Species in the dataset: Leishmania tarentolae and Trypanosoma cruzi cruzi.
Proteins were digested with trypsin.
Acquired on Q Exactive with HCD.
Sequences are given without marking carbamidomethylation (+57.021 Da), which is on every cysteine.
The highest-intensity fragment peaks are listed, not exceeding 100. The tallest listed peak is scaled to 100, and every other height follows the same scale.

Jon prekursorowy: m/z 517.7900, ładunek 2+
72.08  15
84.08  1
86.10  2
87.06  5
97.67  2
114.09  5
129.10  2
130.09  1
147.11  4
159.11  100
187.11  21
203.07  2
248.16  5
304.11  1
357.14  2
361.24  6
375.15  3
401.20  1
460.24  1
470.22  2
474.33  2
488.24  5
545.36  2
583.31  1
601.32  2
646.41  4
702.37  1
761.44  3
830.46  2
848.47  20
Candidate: SVSDTALLTK
Estimated confidence: 0.99
Lower-ranked matches: none
Modifications: none | Elemental formula: C44H79N11O17 | Theoretical neutral mass: 1033.5655 Da | Explained intensity: 88% | Bonds covered: 8 of 9 | Protein's organism: Leishmania tarentolae | Observed mass: 1033.565 Da | Residues the ladder does not order: S1-V2
Peak identities: 147.11 y1; 248.16 y2; 361.24 y3; 474.33 y4; 545.36 y5; 646.41 y6; 761.44 y7; 848.47 y8; 187.11 b2; 129.10 y1-H2O; 130.09 y1-NH3; 830.46 y8-H2O; 159.11 a2; 203.07 int. SD; 304.11 int. SDT; 375.15 int. SDTA; 401.20 int. DTAL; 72.08 imm V; 84.08 imm K-NH3; 86.10 imm L/I